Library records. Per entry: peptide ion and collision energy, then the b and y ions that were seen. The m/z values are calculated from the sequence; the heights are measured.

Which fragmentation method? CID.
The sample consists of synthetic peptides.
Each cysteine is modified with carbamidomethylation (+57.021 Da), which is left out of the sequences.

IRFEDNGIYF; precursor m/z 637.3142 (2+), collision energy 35
270.192 1 b2
329.150 60 y2
473.243 5 b8++
499.255 3 y4
546.303 25 b4
554.775 45 b9++
580.772 2 y9++
613.298 3 y5
661.330 4 b5
728.325 1 y6
775.373 3 b6
832.395 4 b7
945.479 100 b8
1004.436 2 y8
1108.542 15 b9

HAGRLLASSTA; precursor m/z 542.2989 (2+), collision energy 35
191.103 8 y2
209.103 29 b2
266.125 2 b3
268.159 1 b5++
278.135 3 y3
324.701 9 b6++
360.219 27 b7++
365.167 3 y4
403.735 47 b8++
422.226 7 b4
436.204 11 y5
438.251 53 y9++
447.251 59 b9++
473.769 4 y10++
497.775 94 b10++
535.310 17 b5
648.394 51 b6
662.372 12 y7
719.431 44 b7
806.463 16 b8
818.473 2 y8
875.495 100 y9
893.495 17 b9
946.532 50 y10

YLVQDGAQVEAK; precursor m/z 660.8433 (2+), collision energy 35
218.150 8 y2
277.155 60 b2
347.193 13 y3
376.223 21 b3
446.261 17 y4
473.235 9 y9++
504.282 12 b4
522.770 78 y10++
574.320 18 y5
579.312 8 y11++
619.309 28 b5
645.357 11 y6
676.330 1 b6
702.378 59 y7
747.367 8 b7
817.405 95 y8
875.426 8 b8
945.464 100 y9
974.494 14 b9
1044.532 79 y10
1103.537 13 b10
1157.616 3 y11
1174.574 7 b11

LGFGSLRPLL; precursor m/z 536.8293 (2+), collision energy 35
171.113 4 b2
245.186 3 y2
318.181 12 b3
342.239 50 y3
349.732 1 y6++
366.214 1 b7++
375.203 8 b4
378.242 1 y7++
414.740 6 b8++
451.777 100 y8++
462.235 15 b5
471.282 89 b9++
480.287 15 y9++
498.340 46 y4
575.319 7 b6
611.424 42 y5
698.456 42 y6
731.420 90 b7
755.477 77 y7
828.473 3 b8
902.546 16 y8
941.557 10 b9
959.567 17 y9

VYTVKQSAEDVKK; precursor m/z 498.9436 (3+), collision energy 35
263.139 6 b2
364.187 1 b3
374.276 3 y3
489.303 2 y4
516.788 4 y9++
566.322 8 y10++
616.846 100 y11++
618.346 6 y5
674.859 2 b12++
689.383 10 y6
698.378 20 y12++
776.415 1 y7

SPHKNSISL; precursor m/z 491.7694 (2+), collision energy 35
185.092 3 b2
219.134 27 y2
282.648 2 b5++
322.151 4 b3
326.164 5 b6++
382.706 10 b7++
399.727 100 y7++
426.222 13 b8++
448.253 15 y8++
450.246 2 b4
564.289 1 b5
651.321 2 b6
661.388 17 y6
764.405 17 b7
798.447 14 y7
851.437 1 b8

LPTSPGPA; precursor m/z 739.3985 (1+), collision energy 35
244.129 8 y3
312.192 1 b3
341.182 100 y4
399.224 13 b4
428.214 21 y5
496.277 4 b5
529.262 2 y6
553.298 19 b6
626.314 17 y7
650.351 3 b7

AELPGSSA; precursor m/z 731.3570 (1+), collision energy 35
418.193 100 y5
468.245 1 b5
531.277 17 y6
555.277 10 b6
642.309 14 b7

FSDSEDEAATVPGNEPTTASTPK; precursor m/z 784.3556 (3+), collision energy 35
345.213 1 y3
401.719 9 y8++
503.282 1 y5
566.209 1 b5
600.299 100 y12++
604.330 2 y6
649.833 1 y13++
681.236 3 b6
700.357 3 y14++
705.378 2 y7
735.875 1 y15++
771.394 3 y16++
802.430 30 y8
810.279 3 b7
881.316 6 b8
931.473 5 y9
957.950 2 y19++
1045.516 4 y10
1102.537 1 y11
1152.469 4 b11
1199.590 26 y12